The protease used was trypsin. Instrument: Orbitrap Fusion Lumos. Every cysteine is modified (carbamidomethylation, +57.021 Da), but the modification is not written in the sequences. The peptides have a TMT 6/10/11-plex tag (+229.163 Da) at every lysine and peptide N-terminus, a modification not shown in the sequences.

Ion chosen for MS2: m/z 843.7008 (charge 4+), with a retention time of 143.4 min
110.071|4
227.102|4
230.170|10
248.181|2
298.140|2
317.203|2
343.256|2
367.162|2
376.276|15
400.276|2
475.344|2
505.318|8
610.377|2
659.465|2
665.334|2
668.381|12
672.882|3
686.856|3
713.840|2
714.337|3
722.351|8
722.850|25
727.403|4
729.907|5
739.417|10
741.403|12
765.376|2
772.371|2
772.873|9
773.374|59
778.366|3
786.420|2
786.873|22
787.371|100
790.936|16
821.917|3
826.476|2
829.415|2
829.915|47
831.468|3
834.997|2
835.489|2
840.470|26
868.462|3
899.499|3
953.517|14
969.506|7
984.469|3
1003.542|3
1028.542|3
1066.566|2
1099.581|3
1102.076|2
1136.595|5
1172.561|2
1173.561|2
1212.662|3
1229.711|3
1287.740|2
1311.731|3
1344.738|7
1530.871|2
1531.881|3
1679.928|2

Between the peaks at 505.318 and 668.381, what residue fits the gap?
The two peaks differ by 163.063; this matches tyrosine (Y), residue mass 163.063.

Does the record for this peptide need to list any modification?
Modifications to report: none.

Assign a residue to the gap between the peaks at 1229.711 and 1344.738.
The gap comes to 115.027. The residue that fits is aspartate (D), residue mass 115.027.

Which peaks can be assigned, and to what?
Imm-H at 110.071; whole tag at 230.170; int(PEA) at 298.140; y1 at 376.276; y2 at 505.318; y3 at 668.381; y4 at 739.417; b13 2+ at 741.403; b14 2+ at 790.936; b15-H2O 2+ at 831.468; b15 2+ at 840.470; y5 at 868.462; b17 2+ at 953.517; y6 at 969.506; b9 at 1003.542; b19 2+ at 1066.566; b20 2+ at 1102.076; b21-H2O 2+ at 1136.595; b11 at 1229.711; b12 at 1344.738; b15 at 1679.928

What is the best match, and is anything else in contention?
#1 AALAGGTTMIIDHVVPEPEASLTEAYEK (prob. 0.99)

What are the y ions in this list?
y1, y2, y3, y4, y5 and y6.

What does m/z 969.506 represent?
m/z 969.506 is labelled y6, which refers to the last 6 residues (TEAYEK), charge 1+.

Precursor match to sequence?
theoretical_mz=843.7007; error=+0.1 ppm.